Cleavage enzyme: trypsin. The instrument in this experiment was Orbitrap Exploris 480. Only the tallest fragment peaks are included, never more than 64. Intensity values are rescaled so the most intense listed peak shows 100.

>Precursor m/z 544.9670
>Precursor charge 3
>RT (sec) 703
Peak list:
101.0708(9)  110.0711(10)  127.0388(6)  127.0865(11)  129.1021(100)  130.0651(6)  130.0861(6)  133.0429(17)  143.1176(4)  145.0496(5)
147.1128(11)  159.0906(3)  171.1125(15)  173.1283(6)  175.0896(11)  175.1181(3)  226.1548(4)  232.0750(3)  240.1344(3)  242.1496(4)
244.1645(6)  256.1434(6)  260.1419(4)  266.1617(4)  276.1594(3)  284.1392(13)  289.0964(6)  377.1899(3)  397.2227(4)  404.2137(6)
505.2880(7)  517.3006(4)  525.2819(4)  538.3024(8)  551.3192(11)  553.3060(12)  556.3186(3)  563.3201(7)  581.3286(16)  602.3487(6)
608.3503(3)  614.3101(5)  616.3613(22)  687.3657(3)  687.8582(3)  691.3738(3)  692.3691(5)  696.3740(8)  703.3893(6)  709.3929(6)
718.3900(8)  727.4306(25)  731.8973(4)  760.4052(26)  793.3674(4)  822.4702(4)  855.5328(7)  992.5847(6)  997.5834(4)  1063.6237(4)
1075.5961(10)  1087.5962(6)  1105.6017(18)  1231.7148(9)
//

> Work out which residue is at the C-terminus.
Lysine, symbol K.

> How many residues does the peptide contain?
It has 16 residues.

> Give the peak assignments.
147.1128 = y1, 404.2137 = y4, 517.3006 = y5, 727.4306 = y7, 855.5328 = y8, 992.5847 = y9, 1063.6237 = y10, 1231.7148 = y12, 616.3613 = y12^2+, 696.3740 = y13^2+, 731.8973 = y14^2+, 760.4052 = y15^2+, 171.1125 = b2, 242.1496 = b3, 129.1021 = y1-H2O, 130.0861 = y1-NH3, 687.3657 = y13-H2O^2+, 687.8582 = y13-NH3^2+, 143.1176 = a2, 240.1344 = int. PAA, 289.0964 = int. GAC[Carbamidomethyl], 377.1899 = int. PAAH, 505.2880 = int. PAAHK, 581.3286 = int. PLLGAE, 110.0711 = H immonium, 133.0429 = C(cam) immonium

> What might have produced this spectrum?
IGAC[Carbamidomethyl]PAAHKPLLGAEK (prob. 0.99)

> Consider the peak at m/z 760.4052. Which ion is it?
The signal at m/z 760.4052 is annotated y15^2+: the last 15 residues (GACPAAHKPLLGAEK), charge 2+.

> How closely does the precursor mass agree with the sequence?
Calculated m/z 544.9679 implies an error of -1.6 ppm.